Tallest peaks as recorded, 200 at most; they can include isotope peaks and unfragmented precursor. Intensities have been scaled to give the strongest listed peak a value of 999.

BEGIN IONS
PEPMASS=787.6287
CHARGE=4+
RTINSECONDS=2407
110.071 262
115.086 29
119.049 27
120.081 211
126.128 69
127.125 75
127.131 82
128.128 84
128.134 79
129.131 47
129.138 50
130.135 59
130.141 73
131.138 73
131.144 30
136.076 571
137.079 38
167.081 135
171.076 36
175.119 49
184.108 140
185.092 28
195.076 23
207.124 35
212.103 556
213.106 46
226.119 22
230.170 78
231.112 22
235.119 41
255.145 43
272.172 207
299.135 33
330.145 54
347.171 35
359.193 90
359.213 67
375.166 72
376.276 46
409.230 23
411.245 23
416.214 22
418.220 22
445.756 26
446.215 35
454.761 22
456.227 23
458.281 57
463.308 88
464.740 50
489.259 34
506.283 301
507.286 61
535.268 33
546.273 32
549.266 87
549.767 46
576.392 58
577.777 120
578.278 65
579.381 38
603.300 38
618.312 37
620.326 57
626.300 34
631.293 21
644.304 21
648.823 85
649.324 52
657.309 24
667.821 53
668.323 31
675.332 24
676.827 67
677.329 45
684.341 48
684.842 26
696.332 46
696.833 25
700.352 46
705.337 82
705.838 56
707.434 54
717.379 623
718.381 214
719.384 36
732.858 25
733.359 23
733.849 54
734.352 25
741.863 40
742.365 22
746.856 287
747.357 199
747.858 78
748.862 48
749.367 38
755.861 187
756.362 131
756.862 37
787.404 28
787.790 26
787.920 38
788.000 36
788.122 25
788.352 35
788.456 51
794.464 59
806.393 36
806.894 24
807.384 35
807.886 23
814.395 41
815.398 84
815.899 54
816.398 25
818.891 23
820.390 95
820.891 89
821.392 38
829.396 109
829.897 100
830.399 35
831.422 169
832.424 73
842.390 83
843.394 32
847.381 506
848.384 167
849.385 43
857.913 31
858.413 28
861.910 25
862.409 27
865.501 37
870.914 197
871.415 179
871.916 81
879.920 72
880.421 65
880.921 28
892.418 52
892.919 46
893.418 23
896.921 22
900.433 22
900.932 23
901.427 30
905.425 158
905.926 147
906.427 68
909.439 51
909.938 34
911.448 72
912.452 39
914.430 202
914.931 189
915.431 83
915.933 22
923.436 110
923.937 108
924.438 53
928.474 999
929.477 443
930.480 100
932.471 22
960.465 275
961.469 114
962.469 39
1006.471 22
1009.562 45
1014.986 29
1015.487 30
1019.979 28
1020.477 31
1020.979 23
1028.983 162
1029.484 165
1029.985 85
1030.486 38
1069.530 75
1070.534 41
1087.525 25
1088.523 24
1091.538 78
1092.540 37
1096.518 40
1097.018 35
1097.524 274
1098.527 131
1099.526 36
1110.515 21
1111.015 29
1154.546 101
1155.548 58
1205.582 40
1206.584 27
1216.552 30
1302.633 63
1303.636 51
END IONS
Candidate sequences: {"[+229.1629]-EVC[+57.0215]GGDLHGPTGTFTSPNYPNPNPHPR": 0.99}
Modified residues: a TMT 6/10/11-plex tag on the N-terminus and carbamidomethylation on C3
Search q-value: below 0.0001
Protein's organism: Mus musculus
Precursor neutral mass: 3146.486 Da
Peak annotations:
110.071  imm. H
120.081  imm. F
126.128  reporter ion
127.125  reporter ion
127.131  reporter ion
128.128  reporter ion
128.134  reporter ion
129.131  reporter ion
129.138  reporter ion
130.135  reporter ion
130.141  reporter ion
131.138  reporter ion
131.144  reporter ion
136.076  imm. Y
137.079  imm. Y M+1
167.081  int SP-H2O
175.119  y1
184.108  int PN-CO
185.092  int SP
207.124  int PH-CO
212.103  int PN
213.106  int PN M+1
230.170  intact tag
235.119  int PH
255.145  y2-NH3
272.172  y2
299.135  int SPN
359.193  y6++
359.213  b1
375.166  int PNY
409.230  y3
416.214  y7++
446.215  int PNPH
456.227  y8-NH3++
458.281  b2
464.740  y8++
489.259  y4-NH3
506.283  y4
507.286  y4 M+1
546.273  y9++
549.266  b8++
549.767  b8++ M+1
577.777  b9++
578.278  b9++ M+1
603.300  y10++
618.312  b3
620.326  y5
626.300  b10++
657.309  int PNPNPH
667.821  b11-H2O++
668.323  b11-H2O++ M+1
675.332  b4
676.827  b11++
677.329  b11++ M+1
696.332  b12-H2O++
696.833  b12-H2O++ M+1
700.352  y6-NH3
705.337  b12++
705.838  b12++ M+1
717.379  y6
718.381  y6 M+1
719.384  y6 M+2
746.856  b13-H2O++
747.357  b13-H2O++ M+1
747.858  b13-H2O++ M+2
755.861  b13++
756.362  b13++ M+1
756.862  b13++ M+2
814.395  y7-NH3
820.390  b14-H2O++
820.891  b14-H2O++ M+1
821.392  b14-H2O++ M+2
829.396  b14++
829.897  b14++ M+1
830.399  b14++ M+2
831.422  y7
832.424  y7 M+1
847.381  b6
848.384  b6 M+1
849.385  b6 M+2
870.914  b15-H2O++
871.415  b15-H2O++ M+1
871.916  b15-H2O++ M+2
879.920  b15++
880.421  b15++ M+1
880.921  b15++ M+2
911.448  y8-NH3
912.452  y8-NH3 M+1
914.430  b16-H2O++
914.931  b16-H2O++ M+1
915.431  b16-H2O++ M+2
915.933  b16-H2O++ M+3
923.436  b16++
923.937  b16++ M+1
924.438  b16++ M+2
928.474  y8
929.477  y8 M+1
930.480  y8 M+2
932.471  a7
960.465  b7
961.469  b7 M+1
962.469  b7 M+2
1019.979  b18-H2O++
1020.477  b18-H2O++ M+1
1020.979  b18-H2O++ M+2
1028.983  b18++
1029.484  b18++ M+1
1029.985  b18++ M+2
1030.486  b18++ M+3
1069.530  a8
1070.534  a8 M+1
1091.538  y9
1092.540  y9 M+1
1097.524  b8
1098.527  b8 M+1
1099.526  b8 M+2
1110.515  b19++
1111.015  b19++ M+1
1154.546  b9
1155.548  b9 M+1
1205.582  y10
1206.584  y10 M+1
1302.633  y11
1303.636  y11 M+1

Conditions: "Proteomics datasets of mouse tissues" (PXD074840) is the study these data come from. Organism(s): Mus musculus. The sample: strain: C57BL/6N; sex: male and female mixed in TMT set. The digesting enzyme was trypsin. Peptides were fragmented with HCD and the spectra were recorded on Orbitrap Exploris 240.